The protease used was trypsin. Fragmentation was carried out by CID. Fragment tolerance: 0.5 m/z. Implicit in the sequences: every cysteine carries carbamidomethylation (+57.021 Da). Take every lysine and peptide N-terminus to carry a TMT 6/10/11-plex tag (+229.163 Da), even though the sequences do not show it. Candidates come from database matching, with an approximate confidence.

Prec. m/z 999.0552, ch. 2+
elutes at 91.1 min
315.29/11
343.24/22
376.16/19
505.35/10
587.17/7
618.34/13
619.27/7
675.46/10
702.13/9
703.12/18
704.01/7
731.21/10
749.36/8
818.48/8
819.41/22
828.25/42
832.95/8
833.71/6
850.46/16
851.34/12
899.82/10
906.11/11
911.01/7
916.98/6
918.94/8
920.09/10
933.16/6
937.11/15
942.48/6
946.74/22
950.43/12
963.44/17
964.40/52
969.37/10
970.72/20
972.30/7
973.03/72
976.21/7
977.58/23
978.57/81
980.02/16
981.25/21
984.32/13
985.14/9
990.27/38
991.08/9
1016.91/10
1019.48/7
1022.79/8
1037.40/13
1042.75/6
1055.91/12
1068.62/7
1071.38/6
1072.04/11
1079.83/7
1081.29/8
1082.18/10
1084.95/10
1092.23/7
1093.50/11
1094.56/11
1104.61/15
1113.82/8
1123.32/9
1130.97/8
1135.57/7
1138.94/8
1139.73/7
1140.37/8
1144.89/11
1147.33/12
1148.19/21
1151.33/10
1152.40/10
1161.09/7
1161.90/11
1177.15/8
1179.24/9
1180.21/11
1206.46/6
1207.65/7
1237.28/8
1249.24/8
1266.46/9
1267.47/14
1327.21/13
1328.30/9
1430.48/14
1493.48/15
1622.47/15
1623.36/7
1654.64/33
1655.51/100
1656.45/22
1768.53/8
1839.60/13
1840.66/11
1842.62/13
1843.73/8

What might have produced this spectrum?
LPQYSSLETMLEK (prob. 99%)

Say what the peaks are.
376.16 is y1+ +K, 505.35 is y2+ +E, 618.34 is y3+ +L, 749.36 is y4+ +M, 850.46 is y5+ +T, 1266.46 is y9+, 1654.64 is y12+ +PQY, 828.25 is y12++, 343.24 is b1+ +L, 731.21 is b4+ +PQY, 818.48 is b5+ +S, 315.29 is a1+, 990.27 is precursor-H2O++, 619.27 is y3+ M+1

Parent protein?
HECT domain E3 ubiquitin protein ligase 4 (Hectd4, E9Q2E4), residues 4392 to 4404.

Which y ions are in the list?
y1, y2, y3, y4, y5, y9 and y12.